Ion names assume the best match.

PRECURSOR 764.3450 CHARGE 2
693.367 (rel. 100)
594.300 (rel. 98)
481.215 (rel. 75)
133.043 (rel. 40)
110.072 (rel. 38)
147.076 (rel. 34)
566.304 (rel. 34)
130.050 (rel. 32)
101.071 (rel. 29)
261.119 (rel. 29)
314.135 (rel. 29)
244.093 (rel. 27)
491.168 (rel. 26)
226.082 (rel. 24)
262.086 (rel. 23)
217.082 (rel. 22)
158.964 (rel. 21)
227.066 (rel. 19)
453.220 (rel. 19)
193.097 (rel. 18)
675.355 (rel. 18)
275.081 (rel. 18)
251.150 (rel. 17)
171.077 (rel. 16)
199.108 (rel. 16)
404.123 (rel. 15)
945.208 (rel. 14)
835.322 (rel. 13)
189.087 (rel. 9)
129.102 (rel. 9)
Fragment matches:
101.071 → immonium Q
110.072 → immonium H
130.050 → y1-17
133.043 → immonium C(cam)
147.076 → y1
189.087 → int TD-28
199.108 → int PT
217.082 → int TD
244.093 → y2-17
251.150 → int HL
261.119 → y2
262.086 → int TC(cam)
275.081 → int C(cam)N
314.135 → int PTD
404.123 → y3-17
453.220 → a4
481.215 → b4
566.304 → a5
594.300 → b5
675.355 → b6-18
693.367 → b6
835.322 → y7
Putative IDs:
1. NTQHLVPTDTC(cam)NQ [high, 90%]
Modified residues: carbamidomethylation on C11; Molecular formula: C61H98N20O24S; Calculated mass: 1526.6784 Da; Error: -1.9 ppm; Bond coverage: 5 of 12; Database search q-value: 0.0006; Protein match: Odorant-binding protein (Obp1f, P08937); Location: 160-172; Observed mass: 1526.675 Da; Peptide ends: one end was not made by the enzyme; Residues the ladder does not order: N1-H4, P7-C11

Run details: The sample is from Rattus norvegicus. Recorded for this sample: method: nanoLC-MS/MS, data-dependent acquisition, label-free. Protein digestion was performed with trypsin.